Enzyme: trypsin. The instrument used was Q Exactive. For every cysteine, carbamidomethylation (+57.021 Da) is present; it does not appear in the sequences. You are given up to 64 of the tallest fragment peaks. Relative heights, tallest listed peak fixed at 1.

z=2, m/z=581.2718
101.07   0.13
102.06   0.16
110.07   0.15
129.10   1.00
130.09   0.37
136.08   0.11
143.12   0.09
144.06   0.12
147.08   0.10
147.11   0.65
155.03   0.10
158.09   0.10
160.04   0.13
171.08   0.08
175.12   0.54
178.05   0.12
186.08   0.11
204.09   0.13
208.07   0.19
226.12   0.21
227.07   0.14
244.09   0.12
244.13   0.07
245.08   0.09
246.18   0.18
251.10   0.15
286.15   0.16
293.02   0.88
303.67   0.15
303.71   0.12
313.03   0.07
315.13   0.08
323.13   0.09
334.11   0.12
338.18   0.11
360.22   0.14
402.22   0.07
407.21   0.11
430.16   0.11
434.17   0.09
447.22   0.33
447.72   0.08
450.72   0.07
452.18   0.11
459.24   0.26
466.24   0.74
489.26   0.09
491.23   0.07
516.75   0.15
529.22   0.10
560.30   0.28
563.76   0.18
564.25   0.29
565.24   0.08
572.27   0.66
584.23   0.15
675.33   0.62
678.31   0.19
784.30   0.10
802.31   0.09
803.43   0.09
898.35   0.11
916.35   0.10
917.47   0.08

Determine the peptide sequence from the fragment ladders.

Since the precursor at m/z 581.2718 has charge 2+, its neutral mass is 1160.529 Da.

Take water plus a proton (19.018) as the start and read the y series from the C-terminus:
y1 147.11: +128.09 = K
y2 246.18: +99.07 = V
y3 360.22: +114.04 = N
y4 489.26: +129.04 = E
y5 560.30: +71.04 = A
y6 675.33: +115.03 = D
y7 803.43: +128.10 = K
y8 917.47: +114.04 = N
Last y -> MH+ (whole peptide): 244.07 = perhaps D + E (order unknown)

b series, N-terminal end first, starting from the mass of a proton (1.007):
b2 245.08: +244.07 = perhaps D + E, or M(+15.99) + P (order unknown)
b 802.31: +557.23 = a gap, not read here
b 916.35: +114.04 = N
Last b -> MH+ - H2O (whole peptide): 227.18 = perhaps K + V (order unknown)

Combined: (244.07 Da)NKDAENVK. These steps give only the mass of each gap.

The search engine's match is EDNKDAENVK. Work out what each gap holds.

Gap 244.07 -> ED (244.070)
Calculated mass 1160.531 Da; observed 1160.529 Da.

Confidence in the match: 99%
Peak labels:
147.11  y1
246.18  y2
360.22  y3
489.26  y4
560.30  y5
675.33  y6
803.43  y7
402.22  y7^2
917.47  y8
459.24  y8^2
516.75  y9^2
245.08  b2
802.31  b7
916.35  b8
129.10  y1-18
130.09  y1-17
450.72  y8-17^2
227.07  b2-18
584.23  b5-18
784.30  b7-18
898.35  b8-18
102.06  a1
572.27  prec-18^2
315.13  int AEN
430.16  int DAEN